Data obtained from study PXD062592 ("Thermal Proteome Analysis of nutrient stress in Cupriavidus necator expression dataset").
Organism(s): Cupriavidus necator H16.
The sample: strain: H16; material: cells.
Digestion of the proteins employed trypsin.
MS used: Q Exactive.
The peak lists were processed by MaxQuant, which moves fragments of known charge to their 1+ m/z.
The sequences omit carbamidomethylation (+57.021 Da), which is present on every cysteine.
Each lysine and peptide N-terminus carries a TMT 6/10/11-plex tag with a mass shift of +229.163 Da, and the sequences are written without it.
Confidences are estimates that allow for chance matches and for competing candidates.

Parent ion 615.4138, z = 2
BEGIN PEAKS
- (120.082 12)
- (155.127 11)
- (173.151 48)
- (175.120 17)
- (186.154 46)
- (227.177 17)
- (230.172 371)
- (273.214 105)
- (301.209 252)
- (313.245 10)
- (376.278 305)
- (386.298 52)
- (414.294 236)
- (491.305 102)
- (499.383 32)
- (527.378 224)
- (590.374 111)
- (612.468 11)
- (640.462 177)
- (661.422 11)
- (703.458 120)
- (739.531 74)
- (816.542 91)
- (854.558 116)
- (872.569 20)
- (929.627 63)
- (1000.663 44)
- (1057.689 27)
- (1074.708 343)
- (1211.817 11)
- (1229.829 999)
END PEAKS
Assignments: {"prec": 1229.829, "tag ion": 230.172, "y1": 376.278, "b1": 301.209, "b2": 414.294, "b3": 527.378, "b4": 640.462, "y4": 703.458, "b6": 854.558, "y3": 590.374, "a1": 273.214, "y2": 491.305, "y5": 816.542, "b5": 739.531, "y6": 929.627, "a2": 386.298, "a3": 499.383, "internal-LL": 227.177, "a4": 612.468}
Hits:
1. ALLLVDK: 99%
PTMs: only the fixed ones; Chemical formula: C52[13C]8H106N10[15N]2O14; Calculated mass: 1228.8161 Da; Explained intensity: 85%; Cleavages seen: 6 of 6; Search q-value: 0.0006; Neutral mass: 1228.813 Da; Specificity: one end was not made by the enzyme